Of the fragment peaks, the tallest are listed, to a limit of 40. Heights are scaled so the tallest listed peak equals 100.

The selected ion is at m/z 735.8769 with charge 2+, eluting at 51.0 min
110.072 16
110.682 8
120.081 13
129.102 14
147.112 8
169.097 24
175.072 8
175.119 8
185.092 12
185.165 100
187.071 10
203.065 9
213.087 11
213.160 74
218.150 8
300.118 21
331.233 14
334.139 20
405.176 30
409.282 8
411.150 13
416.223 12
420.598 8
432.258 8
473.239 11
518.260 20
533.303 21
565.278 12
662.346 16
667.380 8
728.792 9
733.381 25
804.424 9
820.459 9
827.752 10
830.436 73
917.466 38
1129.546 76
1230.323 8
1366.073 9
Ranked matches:
  LVEPDSPAETSGLR	99%
Modified residues: none
Molecular formula: C62H103N17O24
Theoretical neutral mass: 1469.7362 Da
Precursor error: +2.1 ppm
Explained intensity: 66%
Bonds covered: 9 of 13
Protein match: Na(+)/H(+) exchange regulatory cofactor NHE-RF1 (nherf1b, A0A8P4GE43)
Taxon: Dicentrarchus labrax
Precursor neutral mass: 1469.739 Da
Fragment assignments:
185.165	a2
1129.546	y11
213.160	b2
830.436	y8
917.466	y9
733.381	y7
169.097	internal PA
300.118	internal PDS
533.303	y5
662.346	y6
565.278	y11++
185.092	internal SP
213.087	internal PD
203.065	internal DS
175.072	internal DS-CO
432.258	y4
175.119	y1

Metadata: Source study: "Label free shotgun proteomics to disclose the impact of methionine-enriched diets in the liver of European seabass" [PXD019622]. The biological material was derived from Dicentrarchus labrax. Sample conditions: material: liver; time: 85 days of feeding. Digested with trypsin. Source instrument: Q Exactive.